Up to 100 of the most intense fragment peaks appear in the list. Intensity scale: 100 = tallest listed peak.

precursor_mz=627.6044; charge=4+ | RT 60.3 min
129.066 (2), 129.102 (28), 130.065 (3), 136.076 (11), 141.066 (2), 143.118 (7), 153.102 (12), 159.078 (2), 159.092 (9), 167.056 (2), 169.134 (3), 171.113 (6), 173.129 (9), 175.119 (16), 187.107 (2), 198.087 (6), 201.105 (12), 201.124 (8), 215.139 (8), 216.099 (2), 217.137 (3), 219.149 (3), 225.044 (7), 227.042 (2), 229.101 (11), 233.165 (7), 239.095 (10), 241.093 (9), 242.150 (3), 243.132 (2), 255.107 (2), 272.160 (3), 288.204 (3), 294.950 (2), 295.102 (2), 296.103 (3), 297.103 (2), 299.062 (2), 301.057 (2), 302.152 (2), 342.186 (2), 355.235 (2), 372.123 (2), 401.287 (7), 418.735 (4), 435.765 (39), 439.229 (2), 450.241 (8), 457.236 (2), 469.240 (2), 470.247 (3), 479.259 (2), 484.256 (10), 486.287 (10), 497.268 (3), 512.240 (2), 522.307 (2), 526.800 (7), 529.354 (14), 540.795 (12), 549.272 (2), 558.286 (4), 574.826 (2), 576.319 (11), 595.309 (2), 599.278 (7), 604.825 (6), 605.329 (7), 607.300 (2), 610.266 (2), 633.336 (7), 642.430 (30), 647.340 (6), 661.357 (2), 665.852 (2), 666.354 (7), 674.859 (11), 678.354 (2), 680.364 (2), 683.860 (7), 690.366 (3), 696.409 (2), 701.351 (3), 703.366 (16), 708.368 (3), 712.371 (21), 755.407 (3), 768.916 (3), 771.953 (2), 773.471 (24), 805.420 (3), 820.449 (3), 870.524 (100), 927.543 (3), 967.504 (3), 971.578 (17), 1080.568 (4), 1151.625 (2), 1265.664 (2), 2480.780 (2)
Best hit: KTLADHLGMIAGGTGITPMLQLIR (0.99)
Modifications: none
Molecular formula: C110H191N31O31S2
Theoretical neutral mass: 2506.3764 Da
Mass error: +4.8 ppm
Intensity explained: 64%
Taxon: Homo sapiens
Neutral mass: 2506.388 Da
Residues the ladder does not order: K1-H6, L7-G8, L20-Q21
Identified fragments:
* 129.066 = internal AG
* 141.066 = internal GT-H2O
* 143.118 = internal LG-CO
* 159.078 = internal GT
* 171.113 = internal LG
* 175.119 = y1
* 198.087 = internal GGT-H2O
* 201.105 = internal PM-CO
* 215.139 = internal TL
* 216.099 = internal GGT
* 229.101 = internal PM
* 242.150 = internal LQ
* 272.160 = internal TGI
* 288.204 = y2
* 302.152 = internal LGM
* 342.186 = internal PML
* 355.235 = internal LQL
* 401.287 = y3
* 418.735 = b8 2+
* 435.765 = y7 2+
* 470.247 = internal PMLQ
* 484.256 = b9 2+
* 486.287 = y8 2+
* 540.795 = b10 2+
* 576.319 = b11 2+
* 604.825 = b12 2+
* 605.329 = b12 2+ isotope
* 633.336 = b13 2+
* 642.430 = y5
* 666.354 = b6
* 674.859 = b14-H2O 2+
* 683.860 = b14 2+
* 696.409 = internal PMLQLI
* 703.366 = b15-H2O 2+
* 712.371 = b15 2+
* 768.916 = b16 2+
* 773.471 = y6
* 870.524 = y7
* 967.504 = b9
* 971.578 = y8
* 1151.625 = b11
* 1265.664 = b13

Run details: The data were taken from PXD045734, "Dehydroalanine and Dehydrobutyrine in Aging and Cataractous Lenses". Biological source: Homo sapiens. The study quantifies dehydroalanine and dehydrobutyrine modifications on human lens proteins as a function of donor age and age-related nuclear cataract. Lenses from donors of different age groups, with or without cataract, were dissected into regions and fractionated by solubility before label-free proteomics. The sample was digested using trypsin. Measured on Q Exactive (HCD).